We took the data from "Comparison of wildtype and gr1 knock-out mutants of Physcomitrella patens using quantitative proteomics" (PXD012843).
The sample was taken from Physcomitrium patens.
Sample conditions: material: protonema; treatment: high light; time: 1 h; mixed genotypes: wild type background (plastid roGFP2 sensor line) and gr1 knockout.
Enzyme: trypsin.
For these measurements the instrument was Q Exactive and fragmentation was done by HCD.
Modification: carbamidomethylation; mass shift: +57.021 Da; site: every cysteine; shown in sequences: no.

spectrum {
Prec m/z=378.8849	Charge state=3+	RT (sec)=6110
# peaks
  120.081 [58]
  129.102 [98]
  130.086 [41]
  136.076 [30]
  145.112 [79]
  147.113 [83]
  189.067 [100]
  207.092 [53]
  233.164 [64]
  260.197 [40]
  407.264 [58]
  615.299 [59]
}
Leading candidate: KLEEDIFIK [very strong, 99%]
PTMs: none
Elemental formula: C53H87N11O16
Mass error: -0.3 ppm
Matched intensity: 57%
Cleavages seen: 4 of 8
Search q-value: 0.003
Source protein: Hyaluronan/mRNA-binding protein domain-containing protein (LOC112284872, A9SND7)
Residues: 290-298
Neutral mass: 1133.633 Da
Order not shown by the fragments: K1-D5
Fragment annotation: 129.102 (y1-18), 147.113 (y1), 615.299 (b5), 407.264 (y3), 120.081 (imm F), 130.086 (y1-17), 260.197 (y2)